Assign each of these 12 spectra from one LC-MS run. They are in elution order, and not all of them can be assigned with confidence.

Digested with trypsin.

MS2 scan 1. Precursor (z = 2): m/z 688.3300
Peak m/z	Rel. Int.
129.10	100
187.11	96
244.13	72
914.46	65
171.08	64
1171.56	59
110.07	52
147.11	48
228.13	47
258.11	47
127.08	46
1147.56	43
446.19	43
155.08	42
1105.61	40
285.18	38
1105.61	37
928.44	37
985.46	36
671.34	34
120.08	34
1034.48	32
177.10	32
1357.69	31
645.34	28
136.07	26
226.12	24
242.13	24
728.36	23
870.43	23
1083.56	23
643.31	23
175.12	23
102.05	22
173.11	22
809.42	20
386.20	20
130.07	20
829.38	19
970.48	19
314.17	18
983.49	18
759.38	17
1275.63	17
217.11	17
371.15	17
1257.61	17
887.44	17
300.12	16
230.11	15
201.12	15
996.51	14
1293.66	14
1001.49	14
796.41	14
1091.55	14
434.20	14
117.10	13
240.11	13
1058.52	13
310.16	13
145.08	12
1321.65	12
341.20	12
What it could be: unassigned

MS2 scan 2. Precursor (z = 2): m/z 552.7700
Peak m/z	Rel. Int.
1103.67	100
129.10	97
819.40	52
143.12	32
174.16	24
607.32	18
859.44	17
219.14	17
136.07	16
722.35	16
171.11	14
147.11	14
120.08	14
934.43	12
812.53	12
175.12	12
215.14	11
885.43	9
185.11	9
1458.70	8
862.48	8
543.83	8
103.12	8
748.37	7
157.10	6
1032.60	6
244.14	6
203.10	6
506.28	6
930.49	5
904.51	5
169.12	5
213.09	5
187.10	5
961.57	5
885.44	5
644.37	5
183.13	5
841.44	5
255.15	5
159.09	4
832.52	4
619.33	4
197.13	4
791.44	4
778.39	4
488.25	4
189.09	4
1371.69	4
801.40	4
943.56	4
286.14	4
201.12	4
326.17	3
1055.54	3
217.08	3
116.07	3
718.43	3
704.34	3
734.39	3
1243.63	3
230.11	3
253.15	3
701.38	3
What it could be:
1) GIDPDTSMLR | 0.95
Ion assignments:
| m/z | ion |
|---|---|
| 175.12 | y1 |
| 506.28 | y4 |
| 607.32 | y5 |
| 722.35 | y6 |
| 819.40 | y7 |
| 934.43 | y8 |
| 286.14 | b3 |
| 704.34 | y6-H2O |
| 801.40 | y7-H2O |
| 143.12 | a2 |
| 326.17 | int. IDP |

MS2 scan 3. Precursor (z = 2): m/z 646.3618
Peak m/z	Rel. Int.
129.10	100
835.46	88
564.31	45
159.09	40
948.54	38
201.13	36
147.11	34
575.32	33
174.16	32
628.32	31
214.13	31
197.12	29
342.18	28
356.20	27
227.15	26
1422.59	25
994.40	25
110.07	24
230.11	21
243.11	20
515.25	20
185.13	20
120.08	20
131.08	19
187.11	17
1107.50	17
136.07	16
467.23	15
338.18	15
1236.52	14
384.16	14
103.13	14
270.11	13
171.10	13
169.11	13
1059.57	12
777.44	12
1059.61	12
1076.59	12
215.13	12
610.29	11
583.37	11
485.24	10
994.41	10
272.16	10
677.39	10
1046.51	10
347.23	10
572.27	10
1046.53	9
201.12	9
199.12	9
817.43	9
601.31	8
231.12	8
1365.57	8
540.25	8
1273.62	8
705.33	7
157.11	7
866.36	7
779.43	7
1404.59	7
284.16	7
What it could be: unknown

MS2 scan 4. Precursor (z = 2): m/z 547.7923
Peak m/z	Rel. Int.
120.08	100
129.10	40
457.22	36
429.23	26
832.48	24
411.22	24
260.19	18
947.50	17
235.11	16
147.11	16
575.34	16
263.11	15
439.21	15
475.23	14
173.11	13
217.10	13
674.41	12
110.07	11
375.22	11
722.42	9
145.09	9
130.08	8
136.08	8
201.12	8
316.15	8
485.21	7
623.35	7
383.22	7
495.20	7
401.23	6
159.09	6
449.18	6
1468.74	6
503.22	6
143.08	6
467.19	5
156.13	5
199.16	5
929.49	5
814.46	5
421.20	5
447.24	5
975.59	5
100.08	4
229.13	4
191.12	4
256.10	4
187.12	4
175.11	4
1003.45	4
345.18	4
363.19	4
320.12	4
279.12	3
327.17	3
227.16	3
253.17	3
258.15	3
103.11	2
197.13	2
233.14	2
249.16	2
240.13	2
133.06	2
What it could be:
1) FDGTVSIDLK | 0.95
Ion assignments:
| m/z | ion |
|---|---|
| 147.11 | y1 |
| 575.34 | y5 |
| 674.41 | y6 |
| 832.48 | y8 |
| 947.50 | y9 |
| 263.11 | b2 |
| 320.12 | b3 |
| 129.10 | y1-H2O |
| 814.46 | y8-H2O |
| 929.49 | y9-H2O |
| 235.11 | a2 |
| 240.13 | int. GTV-H2O |
| 258.15 | int. GTV |
| 316.15 | int. SID |
| 345.18 | int. GTVS |
| 120.08 | immonium F |

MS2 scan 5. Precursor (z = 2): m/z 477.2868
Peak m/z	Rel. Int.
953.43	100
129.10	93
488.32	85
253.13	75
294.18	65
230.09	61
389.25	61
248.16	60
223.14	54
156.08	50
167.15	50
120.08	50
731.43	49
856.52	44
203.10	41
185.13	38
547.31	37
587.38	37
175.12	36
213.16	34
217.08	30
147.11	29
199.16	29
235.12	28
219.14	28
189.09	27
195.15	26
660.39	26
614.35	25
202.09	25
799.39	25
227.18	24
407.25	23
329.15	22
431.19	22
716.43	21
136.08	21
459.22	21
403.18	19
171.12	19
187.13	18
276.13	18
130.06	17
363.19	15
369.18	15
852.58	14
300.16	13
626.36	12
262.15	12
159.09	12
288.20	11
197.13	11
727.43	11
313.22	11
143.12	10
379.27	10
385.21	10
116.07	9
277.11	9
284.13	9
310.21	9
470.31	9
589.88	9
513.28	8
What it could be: no reliable match

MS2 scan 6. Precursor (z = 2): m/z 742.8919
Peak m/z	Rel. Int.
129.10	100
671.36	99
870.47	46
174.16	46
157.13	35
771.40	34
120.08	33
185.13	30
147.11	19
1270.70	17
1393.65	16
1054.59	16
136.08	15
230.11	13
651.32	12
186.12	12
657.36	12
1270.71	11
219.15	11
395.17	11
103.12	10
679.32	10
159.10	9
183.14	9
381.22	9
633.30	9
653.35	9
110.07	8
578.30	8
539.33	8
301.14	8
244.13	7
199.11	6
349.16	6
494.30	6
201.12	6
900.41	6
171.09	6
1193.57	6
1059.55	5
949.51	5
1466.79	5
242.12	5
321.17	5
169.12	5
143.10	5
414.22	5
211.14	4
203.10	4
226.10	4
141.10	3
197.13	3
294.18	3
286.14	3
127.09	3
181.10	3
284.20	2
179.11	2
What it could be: unidentified

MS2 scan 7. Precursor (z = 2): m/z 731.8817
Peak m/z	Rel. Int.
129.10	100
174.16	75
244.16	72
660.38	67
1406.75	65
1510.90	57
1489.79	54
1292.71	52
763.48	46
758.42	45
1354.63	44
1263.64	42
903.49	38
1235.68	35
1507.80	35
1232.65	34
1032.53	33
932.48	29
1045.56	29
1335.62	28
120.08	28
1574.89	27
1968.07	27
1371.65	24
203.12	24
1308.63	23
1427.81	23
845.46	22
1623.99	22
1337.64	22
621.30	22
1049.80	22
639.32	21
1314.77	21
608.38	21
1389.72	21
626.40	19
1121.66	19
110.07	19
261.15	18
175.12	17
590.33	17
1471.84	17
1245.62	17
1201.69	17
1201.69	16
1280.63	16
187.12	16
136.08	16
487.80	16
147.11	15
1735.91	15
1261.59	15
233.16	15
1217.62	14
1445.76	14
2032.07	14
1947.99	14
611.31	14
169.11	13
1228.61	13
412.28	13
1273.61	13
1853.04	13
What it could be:
1) MVSLEGTLLADSAR | 0.65
Ion assignments:
| m/z | ion |
|---|---|
| 903.49 | y9 |
| 1032.53 | y10 |
| 1232.65 | y12 |
| 1217.62 | b12 |
| 203.12 | a2 |

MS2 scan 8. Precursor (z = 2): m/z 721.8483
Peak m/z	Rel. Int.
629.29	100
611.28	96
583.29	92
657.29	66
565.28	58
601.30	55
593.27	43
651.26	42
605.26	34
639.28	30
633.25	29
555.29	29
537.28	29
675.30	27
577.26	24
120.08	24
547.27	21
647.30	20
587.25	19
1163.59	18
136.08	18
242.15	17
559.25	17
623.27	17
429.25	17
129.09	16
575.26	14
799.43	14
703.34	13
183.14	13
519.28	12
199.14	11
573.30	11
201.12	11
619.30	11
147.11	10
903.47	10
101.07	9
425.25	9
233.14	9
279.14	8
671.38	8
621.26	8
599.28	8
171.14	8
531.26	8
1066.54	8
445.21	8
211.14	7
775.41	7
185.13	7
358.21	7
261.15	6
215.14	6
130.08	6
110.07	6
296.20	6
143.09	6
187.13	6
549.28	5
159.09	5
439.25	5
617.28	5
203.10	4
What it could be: no confident match

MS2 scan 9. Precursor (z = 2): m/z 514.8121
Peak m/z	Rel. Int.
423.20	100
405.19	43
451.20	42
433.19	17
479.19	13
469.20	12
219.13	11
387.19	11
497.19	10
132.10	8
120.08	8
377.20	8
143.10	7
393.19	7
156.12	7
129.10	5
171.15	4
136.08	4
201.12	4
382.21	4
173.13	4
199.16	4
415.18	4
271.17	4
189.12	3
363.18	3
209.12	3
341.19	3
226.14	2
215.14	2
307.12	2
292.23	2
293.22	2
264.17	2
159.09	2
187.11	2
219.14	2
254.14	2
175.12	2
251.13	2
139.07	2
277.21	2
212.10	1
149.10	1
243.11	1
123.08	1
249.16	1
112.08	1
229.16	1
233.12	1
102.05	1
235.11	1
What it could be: not identified

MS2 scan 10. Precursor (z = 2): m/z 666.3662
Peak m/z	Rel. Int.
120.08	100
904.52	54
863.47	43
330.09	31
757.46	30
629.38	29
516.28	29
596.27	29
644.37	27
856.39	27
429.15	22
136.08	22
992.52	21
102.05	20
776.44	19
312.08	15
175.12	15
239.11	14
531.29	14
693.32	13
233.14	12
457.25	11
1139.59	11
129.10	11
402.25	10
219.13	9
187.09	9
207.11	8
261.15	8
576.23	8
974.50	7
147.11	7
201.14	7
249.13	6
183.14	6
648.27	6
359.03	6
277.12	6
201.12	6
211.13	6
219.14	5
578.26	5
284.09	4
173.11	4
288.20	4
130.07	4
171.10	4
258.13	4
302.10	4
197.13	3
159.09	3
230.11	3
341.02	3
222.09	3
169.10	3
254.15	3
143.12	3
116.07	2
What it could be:
1) KTTEDKLNNLR | 0.85
Ion assignments:
| m/z | ion |
|---|---|
| 175.12 | y1 |
| 288.20 | y2 |
| 402.25 | y3 |
| 516.28 | y4 |
| 629.38 | y5 |
| 757.46 | y6 |
| 1139.59 | b10-H2O |
| 102.05 | immonium E |

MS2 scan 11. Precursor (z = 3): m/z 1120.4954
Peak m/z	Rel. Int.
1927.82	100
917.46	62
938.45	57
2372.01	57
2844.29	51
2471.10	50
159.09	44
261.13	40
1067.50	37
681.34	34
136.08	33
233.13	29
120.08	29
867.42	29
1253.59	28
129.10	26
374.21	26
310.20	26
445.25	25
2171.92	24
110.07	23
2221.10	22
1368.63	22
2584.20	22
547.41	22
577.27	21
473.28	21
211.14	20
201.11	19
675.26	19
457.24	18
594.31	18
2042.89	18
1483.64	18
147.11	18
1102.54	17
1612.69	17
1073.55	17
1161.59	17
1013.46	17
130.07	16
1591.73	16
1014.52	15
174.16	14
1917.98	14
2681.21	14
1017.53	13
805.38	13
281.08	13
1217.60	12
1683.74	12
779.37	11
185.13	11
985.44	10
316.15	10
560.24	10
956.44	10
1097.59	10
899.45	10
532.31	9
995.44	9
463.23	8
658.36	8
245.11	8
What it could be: none found

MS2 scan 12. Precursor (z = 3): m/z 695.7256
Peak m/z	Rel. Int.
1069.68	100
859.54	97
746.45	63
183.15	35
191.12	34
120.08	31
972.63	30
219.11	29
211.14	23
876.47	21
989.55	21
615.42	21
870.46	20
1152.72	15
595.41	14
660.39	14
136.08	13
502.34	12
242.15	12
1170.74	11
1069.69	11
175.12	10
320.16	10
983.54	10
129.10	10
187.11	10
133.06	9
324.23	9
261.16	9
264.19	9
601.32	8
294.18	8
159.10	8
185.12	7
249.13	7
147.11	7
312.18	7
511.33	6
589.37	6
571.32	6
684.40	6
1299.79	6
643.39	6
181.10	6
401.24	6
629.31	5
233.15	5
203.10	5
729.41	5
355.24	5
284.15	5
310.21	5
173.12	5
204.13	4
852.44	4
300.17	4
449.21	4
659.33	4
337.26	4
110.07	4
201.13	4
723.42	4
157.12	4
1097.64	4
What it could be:
1) IQLSELADLILESPTTTIK | 0.90
Ion assignments:
| m/z | ion |
|---|---|
| 147.11 | y1 |
| 660.39 | y6 |
| 876.47 | y8 |
| 989.55 | y9 |
| 242.15 | b2 |
| 355.24 | b3 |
| 571.32 | b5 |
| 684.40 | b6 |
| 870.46 | b8 |
| 983.54 | b9 |
| 729.41 | y7-H2O |
| 852.44 | b8-H2O |